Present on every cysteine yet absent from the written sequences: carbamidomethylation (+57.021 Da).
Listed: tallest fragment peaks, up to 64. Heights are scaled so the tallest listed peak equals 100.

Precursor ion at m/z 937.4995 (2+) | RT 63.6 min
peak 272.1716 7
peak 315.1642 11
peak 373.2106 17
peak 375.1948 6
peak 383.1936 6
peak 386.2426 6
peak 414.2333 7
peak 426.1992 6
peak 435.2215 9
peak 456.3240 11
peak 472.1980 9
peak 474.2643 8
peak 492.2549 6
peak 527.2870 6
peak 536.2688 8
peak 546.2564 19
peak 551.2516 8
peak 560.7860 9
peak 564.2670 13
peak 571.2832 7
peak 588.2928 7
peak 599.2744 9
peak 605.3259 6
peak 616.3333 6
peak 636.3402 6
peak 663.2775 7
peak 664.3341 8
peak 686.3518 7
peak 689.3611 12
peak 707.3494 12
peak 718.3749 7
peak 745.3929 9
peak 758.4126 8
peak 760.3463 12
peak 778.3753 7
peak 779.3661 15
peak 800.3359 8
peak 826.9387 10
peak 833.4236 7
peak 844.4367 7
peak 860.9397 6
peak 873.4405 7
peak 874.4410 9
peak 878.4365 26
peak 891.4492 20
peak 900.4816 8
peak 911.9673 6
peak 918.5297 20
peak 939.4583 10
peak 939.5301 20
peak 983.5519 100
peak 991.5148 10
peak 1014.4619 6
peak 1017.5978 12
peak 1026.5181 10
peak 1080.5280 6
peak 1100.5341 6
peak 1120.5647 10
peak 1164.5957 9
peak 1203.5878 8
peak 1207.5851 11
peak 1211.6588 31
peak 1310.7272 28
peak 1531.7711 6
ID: ETLGYVDIPVVDVVNNK, 0.90
Elemental formula: C84H136N20O28; Theoretical neutral mass: 1872.9833 Da; Backbone bonds with an ion: 6 of 16; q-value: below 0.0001; Observed mass: 1872.984 Da
Ions assigned:
  375.19 y3
  383.19 b4-H2O
  435.22 int(TLGY)
  474.26 y4
  536.27 a5
  546.26 b5-H2O
  564.27 b5
  760.35 b7-H2O
  778.38 b7
  873.44 b8-H2O
  891.45 b8
  983.55 y9
  1211.66 y11
  1310.73 y12

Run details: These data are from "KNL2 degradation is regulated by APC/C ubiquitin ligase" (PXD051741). The sample comes from Arabidopsis thaliana. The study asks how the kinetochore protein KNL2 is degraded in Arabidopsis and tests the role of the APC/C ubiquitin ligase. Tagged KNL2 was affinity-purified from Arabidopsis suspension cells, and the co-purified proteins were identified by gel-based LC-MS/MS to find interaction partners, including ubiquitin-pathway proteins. Recorded for this sample: extract: IgG bead affinity purification, in-gel tryptic digest. Enzyme used for proteolysis: trypsin. Note that the instrument was maXis.